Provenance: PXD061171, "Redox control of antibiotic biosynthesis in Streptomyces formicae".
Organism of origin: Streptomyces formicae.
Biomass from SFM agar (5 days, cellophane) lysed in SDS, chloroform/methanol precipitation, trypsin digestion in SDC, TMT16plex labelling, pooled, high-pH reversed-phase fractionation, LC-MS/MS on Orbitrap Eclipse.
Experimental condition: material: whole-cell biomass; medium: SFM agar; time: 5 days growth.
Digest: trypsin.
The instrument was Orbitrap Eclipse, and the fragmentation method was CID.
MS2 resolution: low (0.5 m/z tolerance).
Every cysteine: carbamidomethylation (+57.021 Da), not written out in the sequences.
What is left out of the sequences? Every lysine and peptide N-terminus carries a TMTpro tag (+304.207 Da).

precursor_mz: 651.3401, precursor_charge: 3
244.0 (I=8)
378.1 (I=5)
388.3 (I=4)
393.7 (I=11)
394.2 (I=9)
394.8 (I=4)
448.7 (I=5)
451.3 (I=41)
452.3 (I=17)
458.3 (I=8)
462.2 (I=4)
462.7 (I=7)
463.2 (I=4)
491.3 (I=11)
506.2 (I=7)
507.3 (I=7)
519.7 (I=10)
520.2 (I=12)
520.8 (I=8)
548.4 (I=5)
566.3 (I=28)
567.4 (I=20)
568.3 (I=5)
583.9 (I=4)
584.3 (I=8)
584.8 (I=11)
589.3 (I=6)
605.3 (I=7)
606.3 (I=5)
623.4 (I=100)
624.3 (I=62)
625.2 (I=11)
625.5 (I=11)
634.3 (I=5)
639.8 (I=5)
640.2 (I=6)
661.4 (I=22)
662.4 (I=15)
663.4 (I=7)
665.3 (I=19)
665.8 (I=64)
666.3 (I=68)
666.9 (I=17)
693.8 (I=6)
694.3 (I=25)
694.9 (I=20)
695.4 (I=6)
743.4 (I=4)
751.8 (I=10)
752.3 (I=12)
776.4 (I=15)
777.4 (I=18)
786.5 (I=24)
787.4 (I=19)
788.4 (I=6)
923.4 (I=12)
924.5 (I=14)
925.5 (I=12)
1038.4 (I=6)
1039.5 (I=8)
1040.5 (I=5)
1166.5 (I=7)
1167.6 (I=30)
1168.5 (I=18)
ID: WGIDFDQYGDK
How sure: 99%
Molecular formula: C78[13C]14H132N16[15N]4O26; Theoretical neutral mass: 1950.9973 Da; Mass error: +0.6 ppm; Bonds covered: 9 of 10; Source protein: Peptidase S8/S53 domain-containing protein (KY5_3092, A0A291Q8I4); Species: Streptomyces formicae; Neutral mass: 1950.998 Da
Annotated peaks:
| m/z | ion |
|---|---|
| 623.4 | y3 |
| 665.8 | b8++ |
| 451.3 | y1 |
| 566.3 | y2 |
| 786.5 | y4 |
| 661.4 | b3 |
| 452.3 | y1 isotope |
| 776.4 | b4 |
| 923.4 | b5 |
| 491.3 | b1 |
| 393.7 | y4++ |
| 751.8 | b10++ |
| 519.7 | b6++ |
| 605.3 | y3-H2O |
| 1166.5 | b7 |
| 506.2 | y6-H2O++ |
| 1038.4 | b6 |
| 448.7 | y5-H2O++ |
| 583.9 | b7++ |
| 463.2 | a1 |
| 462.2 | b5++ |